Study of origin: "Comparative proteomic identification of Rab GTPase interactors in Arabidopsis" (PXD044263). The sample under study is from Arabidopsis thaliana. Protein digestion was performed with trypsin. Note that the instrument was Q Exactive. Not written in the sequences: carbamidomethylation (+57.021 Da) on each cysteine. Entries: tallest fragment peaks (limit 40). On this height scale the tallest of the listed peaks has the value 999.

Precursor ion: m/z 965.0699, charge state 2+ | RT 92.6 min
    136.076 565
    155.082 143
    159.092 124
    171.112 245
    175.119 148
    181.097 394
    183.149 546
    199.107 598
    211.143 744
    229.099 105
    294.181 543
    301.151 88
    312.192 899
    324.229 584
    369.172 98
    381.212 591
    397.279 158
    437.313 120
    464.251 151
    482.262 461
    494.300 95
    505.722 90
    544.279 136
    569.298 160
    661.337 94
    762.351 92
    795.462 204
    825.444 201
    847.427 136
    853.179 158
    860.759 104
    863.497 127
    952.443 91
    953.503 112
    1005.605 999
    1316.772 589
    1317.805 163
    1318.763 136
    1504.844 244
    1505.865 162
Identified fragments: 381.21 [y3 +YAK], 482.26 [y4 +T], 569.30 [y5 +S], 795.46 [y7 +LL], 1005.61 [y9 +PI], 1316.77 [y12 +PTI], 1504.84 [y14 +ST], 211.14 [b2 +LP], 312.19 [b3 +T], 464.25 [y4-H2O], 294.18 [b3-H2O], 494.30 [b5-H2O], 183.15 [a2], 171.11 [int PT-CO], 181.10 [int PT-H2O], 199.11 [int PT], 324.23 [int IPI], 437.31 [int IPIL], 136.08 [immonium Y]
Ranking:
1) LPTISTPTIPILLSTYAK: firm
Mods: none | Elemental formula: C91H153N19O26 | Monoisotopic mass: 1928.1234 Da | Cleavages seen: 9 of 17 | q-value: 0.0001 | Residues the ladder does not order: L1-P2, S5-T6, P7-I9, P10-I11, Y16-K18